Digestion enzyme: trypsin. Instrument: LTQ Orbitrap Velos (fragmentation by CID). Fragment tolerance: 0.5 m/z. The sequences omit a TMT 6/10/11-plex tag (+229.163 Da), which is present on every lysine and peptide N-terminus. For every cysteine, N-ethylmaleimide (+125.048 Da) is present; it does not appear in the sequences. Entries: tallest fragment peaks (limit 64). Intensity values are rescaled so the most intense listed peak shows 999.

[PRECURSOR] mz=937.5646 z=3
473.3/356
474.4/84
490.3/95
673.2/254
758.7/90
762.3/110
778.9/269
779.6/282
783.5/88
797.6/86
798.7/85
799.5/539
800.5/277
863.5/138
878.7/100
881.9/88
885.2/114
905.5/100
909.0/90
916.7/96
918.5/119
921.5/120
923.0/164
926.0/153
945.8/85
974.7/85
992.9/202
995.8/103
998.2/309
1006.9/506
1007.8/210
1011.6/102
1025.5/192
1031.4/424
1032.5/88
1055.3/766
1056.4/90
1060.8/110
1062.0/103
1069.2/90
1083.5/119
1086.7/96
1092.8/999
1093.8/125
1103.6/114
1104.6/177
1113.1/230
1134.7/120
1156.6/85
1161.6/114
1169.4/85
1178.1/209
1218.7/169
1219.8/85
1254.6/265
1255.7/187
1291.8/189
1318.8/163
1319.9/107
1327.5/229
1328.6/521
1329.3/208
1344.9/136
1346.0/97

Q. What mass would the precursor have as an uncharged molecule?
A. Applying (m/z − 1.00728) × 3 yields 2809.672 Da.

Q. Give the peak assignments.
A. 490.3 y2+; 799.5 y5+; 1156.6 y6+; 1344.9 y8+; 778.9 y10++; 974.7 y13++; 1025.5 y14++; 1060.8 y15++; 762.3 b5+; 863.5 b6+; 1254.6 b9+; 1006.9 b14++; 1055.3 b15++; 1104.6 b16++; 473.3 y2-NH3+; 474.4 y2-NH3+ M+1; 800.5 y5+ M+1; 1255.7 b9+ M+1; 1346.0 y8+ M+1

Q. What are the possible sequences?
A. NLSFATIYDVLSTKPVLNK, probability 99%

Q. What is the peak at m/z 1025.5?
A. Peak m/z 1025.5 -> y14++: the last 14 residues (TIYDVLSTKPVLNK), charge 2+.

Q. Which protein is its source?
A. Acid ceramidase (Asah1, Q9WV54), residues 347 to 365.

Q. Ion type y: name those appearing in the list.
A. y2, y5, y6, y8, y10, y13, y14 and y15.

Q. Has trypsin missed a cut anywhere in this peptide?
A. Zero.